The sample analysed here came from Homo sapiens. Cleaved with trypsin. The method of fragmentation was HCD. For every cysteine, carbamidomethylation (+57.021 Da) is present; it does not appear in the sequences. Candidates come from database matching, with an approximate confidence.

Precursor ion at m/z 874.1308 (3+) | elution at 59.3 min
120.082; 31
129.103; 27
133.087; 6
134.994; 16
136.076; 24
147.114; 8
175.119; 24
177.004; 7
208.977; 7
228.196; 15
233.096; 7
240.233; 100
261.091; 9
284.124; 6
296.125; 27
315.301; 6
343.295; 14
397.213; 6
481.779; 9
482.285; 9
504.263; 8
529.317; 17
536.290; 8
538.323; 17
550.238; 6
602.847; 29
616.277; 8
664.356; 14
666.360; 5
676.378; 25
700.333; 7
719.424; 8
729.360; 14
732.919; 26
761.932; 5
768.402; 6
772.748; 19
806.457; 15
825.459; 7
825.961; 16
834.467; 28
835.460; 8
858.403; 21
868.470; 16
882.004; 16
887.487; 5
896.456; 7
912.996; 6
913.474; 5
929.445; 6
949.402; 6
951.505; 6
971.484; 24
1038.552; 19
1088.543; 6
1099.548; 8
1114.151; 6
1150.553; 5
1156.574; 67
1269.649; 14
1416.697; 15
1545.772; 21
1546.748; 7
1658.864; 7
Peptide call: RLEHQGIKIEFIGQIELYYDR
ID confidence: high
Formula: C120H186N32O34
Precursor mass error: -3.9 ppm
Share of listed intensity explained: 53%
Backbone bonds with an ion: 14 of 20
Species: Homo sapiens
Order taken from the database: R1-H4, G6-I7, Y18-D20
Matched peaks: 120.082 is imm F; 136.076 is imm Y; 175.119 is y1; 481.779 is b8(2+); 482.285 is b8(2+) iso1; 529.317 is b9-H2O(2+); 536.290 is b4; 538.323 is b9(2+); 602.847 is b10(2+); 616.277 is y4; 664.356 is b5; 676.378 is b11(2+); 729.360 is y5; 732.919 is b12(2+); 825.459 is b14(2+); 834.467 is b7; 858.403 is y6; 868.470 is parent-NH3(3+); 882.004 is b15(2+); 971.484 is y7; 1099.548 is y8; 1156.574 is y9; 1269.649 is y10; 1416.697 is y11; 1545.772 is y12; 1658.864 is y13